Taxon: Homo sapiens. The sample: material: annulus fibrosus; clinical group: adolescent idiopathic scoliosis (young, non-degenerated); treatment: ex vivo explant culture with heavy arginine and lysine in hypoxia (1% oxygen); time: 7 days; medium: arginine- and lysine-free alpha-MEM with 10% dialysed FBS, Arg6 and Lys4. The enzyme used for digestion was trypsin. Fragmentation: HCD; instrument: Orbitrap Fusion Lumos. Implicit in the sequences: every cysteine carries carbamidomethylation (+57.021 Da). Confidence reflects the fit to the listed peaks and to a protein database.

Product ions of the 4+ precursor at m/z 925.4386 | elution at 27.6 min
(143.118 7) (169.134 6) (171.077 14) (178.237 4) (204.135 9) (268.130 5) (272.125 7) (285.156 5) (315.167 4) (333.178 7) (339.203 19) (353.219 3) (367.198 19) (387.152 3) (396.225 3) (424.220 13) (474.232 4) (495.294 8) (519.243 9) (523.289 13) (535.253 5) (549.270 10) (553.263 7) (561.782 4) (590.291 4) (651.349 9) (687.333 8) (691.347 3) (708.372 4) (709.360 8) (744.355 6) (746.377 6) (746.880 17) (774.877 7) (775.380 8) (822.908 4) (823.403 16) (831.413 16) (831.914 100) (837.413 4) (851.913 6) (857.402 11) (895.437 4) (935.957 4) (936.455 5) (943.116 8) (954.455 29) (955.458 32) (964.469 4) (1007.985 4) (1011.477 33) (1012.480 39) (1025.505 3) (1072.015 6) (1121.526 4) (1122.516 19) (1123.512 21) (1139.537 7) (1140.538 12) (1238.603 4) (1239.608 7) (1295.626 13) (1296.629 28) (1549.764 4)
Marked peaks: -
Suggested sequence: no reliable match